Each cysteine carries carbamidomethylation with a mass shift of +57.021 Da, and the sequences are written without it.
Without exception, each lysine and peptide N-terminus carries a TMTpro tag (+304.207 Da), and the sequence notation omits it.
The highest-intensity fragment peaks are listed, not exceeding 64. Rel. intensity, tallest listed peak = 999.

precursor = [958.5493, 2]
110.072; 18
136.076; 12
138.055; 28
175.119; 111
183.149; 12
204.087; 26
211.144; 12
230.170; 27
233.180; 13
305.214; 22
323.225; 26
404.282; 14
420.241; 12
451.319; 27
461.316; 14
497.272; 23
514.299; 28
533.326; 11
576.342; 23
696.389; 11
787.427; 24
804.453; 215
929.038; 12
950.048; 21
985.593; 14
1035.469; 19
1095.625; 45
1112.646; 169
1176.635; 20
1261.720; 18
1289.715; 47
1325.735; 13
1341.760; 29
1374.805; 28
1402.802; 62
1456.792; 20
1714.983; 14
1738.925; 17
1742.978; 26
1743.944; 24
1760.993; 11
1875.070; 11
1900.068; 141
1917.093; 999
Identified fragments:
m/z 175.119: y1 +R
m/z 514.299: y4 +PIE
m/z 1112.646: y9
m/z 461.316: b1 +R
m/z 576.342: b2 +D
m/z 804.453: b4 +LD
m/z 1176.635: b7 +QPF
m/z 1289.715: b8 +L
m/z 1402.802: b9 +L
m/z 497.272: y4-17
m/z 1095.625: y9-17
m/z 787.427: b4-17
m/z 1261.720: a8
m/z 1374.805: a9
m/z 305.214: intact tag
Putative peptide: RDLDQPFLLPIER
Estimated confidence: 99%
Not ruled out: n/a
Modifications: only the fixed ones
Calculated mass: 1915.0852 Da
Precursor mass error: -0.6 ppm
Protein match: Elongation factor Tu (TUFM, A0A9F2NV72)
Residues: 260-272
Stretches of unproven order: L3-D4, Q5-F7, P10-E12

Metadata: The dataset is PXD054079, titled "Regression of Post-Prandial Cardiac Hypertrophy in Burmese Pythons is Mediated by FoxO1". The sample was sourced from Python bivittatus. Sample conditions: material: heart ventricle tissue; mixed: pooled feeding timepoints (TMT multiplex). Digest: trypsin. Mass spectrometer used: Q Exactive HF-X. Peaks come from MaxQuant's processed lists, in which most multiply charged fragments are given as 1+.